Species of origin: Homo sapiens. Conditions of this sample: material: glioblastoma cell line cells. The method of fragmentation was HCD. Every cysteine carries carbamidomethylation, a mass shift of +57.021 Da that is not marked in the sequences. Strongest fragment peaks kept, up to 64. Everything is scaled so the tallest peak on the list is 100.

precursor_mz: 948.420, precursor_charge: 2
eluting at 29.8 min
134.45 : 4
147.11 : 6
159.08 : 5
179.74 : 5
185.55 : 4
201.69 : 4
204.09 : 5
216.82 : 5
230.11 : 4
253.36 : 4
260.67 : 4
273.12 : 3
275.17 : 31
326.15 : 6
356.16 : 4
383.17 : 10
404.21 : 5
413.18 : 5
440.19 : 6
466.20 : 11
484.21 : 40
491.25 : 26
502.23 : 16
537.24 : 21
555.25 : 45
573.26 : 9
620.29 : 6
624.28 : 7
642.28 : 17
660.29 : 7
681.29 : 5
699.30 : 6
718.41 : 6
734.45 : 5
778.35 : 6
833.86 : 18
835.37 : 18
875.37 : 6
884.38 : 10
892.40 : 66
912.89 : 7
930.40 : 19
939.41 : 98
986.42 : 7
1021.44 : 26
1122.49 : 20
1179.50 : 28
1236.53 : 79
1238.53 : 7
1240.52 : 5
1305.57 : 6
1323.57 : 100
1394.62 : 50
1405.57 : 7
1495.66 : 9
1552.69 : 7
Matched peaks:
147.11: y1
275.17: y3
404.21: y4
491.25: y5
620.29: y6
778.35: y8
835.37: y9
892.40: y10
1021.44: y11
1122.49: y12
1179.50: y13
1236.53: y14
1323.57: y15
1394.62: y16
1495.66: y17
1552.69: y18
833.86: y20^2
884.38: y21^2
912.89: y22^2
230.11: b3
502.23: b7
573.26: b8
660.29: b9
875.37: b12
1405.57: b18
1305.57: y15-H2O
326.15: b5-H2O
383.17: b6-H2O
484.21: b7-H2O
555.25: b8-H2O
642.28: b9-H2O
699.30: b10-H2O
986.42: b13-H2O
939.41: precursor-H2O^2
159.08: GT internal
273.12: GTGG internal
Call: AGTGGGTASGGTEGGSAESEGAK
How sure: almost certain
Formula: C72H118N24O36 | Theoretical neutral mass: 1894.8141 Da | Matched intensity: 86% | Bonds covered: 19 of 22 | Source protein: Heterogeneous nuclear ribonucleoprotein D0 (HNRNPD, Q14103) | Location: 45-67 | Protein's organism: Homo sapiens | Precursor neutral mass: 1894.825 Da | Order not shown by the fragments: S16-A17, G21-A22